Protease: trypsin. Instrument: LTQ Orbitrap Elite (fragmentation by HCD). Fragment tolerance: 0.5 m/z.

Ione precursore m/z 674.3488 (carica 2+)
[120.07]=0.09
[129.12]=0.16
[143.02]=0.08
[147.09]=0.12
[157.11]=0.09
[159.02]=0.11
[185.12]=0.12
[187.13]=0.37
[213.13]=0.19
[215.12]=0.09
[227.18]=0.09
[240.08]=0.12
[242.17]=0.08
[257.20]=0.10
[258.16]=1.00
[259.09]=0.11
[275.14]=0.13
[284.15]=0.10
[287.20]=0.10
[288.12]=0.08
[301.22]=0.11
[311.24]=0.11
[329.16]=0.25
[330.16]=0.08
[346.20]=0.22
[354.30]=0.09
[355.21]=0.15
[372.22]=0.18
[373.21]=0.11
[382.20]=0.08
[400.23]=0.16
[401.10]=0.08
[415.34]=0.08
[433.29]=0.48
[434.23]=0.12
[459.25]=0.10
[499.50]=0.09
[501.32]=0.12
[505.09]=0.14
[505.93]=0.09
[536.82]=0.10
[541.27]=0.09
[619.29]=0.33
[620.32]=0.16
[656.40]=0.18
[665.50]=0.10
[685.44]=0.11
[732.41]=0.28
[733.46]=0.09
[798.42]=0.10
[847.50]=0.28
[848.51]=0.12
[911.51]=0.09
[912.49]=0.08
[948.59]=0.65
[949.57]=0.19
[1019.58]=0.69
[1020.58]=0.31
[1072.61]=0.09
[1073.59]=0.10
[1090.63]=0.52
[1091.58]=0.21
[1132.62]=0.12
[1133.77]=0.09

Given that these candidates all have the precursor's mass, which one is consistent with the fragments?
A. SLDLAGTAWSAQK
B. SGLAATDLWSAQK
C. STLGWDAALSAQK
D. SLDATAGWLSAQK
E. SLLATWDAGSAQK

The answer is B.

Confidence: 0.99
Explained peaks:
b3 258.16
y9 1019.58
y8 948.59
y10 1090.63
y4 433.29
y5 619.29
y9 M+1 1020.58
y7 847.50
y6 732.41
b4 329.16
y3 346.20
y10 M+1 1091.58
y8 M+1 949.57
a5 372.22
b5 400.23
y1-H2O 129.12
y5 M+1 620.32
y2 275.14
y1 147.09
b6 501.32
y4 M+1 434.23
y7 M+1 848.51
b3-H2O 240.08
b4-H2O 311.24
a4 301.22
imm(W) 159.02
y2-H2O 257.20
precursor-H2O²⁺ 665.50
b11 1073.59
y6 M+1 733.46
b5-H2O 382.20